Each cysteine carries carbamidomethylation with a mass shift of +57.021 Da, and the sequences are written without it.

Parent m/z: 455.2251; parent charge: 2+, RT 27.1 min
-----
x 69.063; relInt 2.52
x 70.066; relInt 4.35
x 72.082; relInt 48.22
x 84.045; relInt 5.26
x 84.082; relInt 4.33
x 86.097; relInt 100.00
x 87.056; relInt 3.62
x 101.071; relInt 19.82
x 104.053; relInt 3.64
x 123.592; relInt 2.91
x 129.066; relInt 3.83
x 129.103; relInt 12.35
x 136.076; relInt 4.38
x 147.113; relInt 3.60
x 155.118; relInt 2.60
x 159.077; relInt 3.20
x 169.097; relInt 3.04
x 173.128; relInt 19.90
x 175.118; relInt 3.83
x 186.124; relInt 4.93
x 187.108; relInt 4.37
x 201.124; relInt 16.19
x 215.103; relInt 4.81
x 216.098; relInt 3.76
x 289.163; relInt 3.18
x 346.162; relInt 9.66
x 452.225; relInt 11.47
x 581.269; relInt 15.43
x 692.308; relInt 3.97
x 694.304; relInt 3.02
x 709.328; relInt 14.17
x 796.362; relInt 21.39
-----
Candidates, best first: {"LSQEYNR": "secure"}
Modifications: none
Intensity explained: 70%
Bonds covered: 6 of 6
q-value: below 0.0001
Protein: ATP synthase gamma chain, chloroplastic (THAPSDRAFT_40156, B8C0W4)
Protein positions: 340-346
Precursor neutral mass: 908.436 Da
Order not fixed by the main ion series: none
Interpreted peaks: 175.118 is y1 | 289.163 is y2 | 452.225 is y3 | 581.269 is y4 | 709.328 is y5 | 796.362 is y6 | 201.124 is b2 | 692.308 is y5-NH3 | 346.162 is y5-H2O++ | 173.128 is a2 | 216.098 is int SQ | 84.045 is E-H2O immonium | 86.097 is L/I immonium | 87.056 is N immonium | 101.071 is Q immonium | 136.076 is Y immonium

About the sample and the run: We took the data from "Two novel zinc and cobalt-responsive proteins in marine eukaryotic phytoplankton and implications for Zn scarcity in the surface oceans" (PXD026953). Recorded for this sample: organism: Thalassiosira pseudonana; strain: CCMP1335; material: whole cells; treatment: zinc added (no cobalt); time: log phase; medium: EDTA-buffered trace metal seawater medium. The protease used was trypsin. What were the spectra measured on? Q Exactive.